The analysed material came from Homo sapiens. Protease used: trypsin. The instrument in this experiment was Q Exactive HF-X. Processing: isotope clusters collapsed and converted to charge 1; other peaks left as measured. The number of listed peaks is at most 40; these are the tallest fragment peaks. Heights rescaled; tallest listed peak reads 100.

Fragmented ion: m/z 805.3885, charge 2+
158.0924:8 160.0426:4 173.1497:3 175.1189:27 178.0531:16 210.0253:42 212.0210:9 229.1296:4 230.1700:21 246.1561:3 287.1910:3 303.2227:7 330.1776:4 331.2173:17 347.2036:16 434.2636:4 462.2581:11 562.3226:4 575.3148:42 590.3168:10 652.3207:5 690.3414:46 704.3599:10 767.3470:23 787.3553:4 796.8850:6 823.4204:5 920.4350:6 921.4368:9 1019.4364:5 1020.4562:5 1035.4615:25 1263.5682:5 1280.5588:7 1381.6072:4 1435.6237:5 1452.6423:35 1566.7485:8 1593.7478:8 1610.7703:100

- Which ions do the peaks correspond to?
  y1 +R 175.1189 | y2 +A 246.1561 | y3 +T 347.2036 | y5 +VE 575.3148 | y6 +D 690.3414 | y9 +NTN(deam) 1020.4562 | b1 +(tmt)-T 331.2173 | b2 +M 462.2581 | b3 +Q 590.3168 | b4 +N 704.3599 | b6 +TN(deam) 920.4350 | b7 +D 1035.4615 | b9 +VE 1263.5682 | y1-NH3 158.0924 | y2-NH3 229.1296 | y3-NH3 330.1776 | y7-H2O 787.3553 | a1 303.2227 | a2 434.2636 | a3 562.3226 | intact tag 230.1700

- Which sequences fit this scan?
  (tmt)-TMQNTN(deam)DVETAR 0.99

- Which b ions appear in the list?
  b1, b2, b3, b4, b6, b7 and b9.

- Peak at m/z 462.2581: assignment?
  The identity of the m/z 462.2581 peak is b2: the first 2 residues (TM), charge 1+.

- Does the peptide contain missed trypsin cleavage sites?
  None were missed.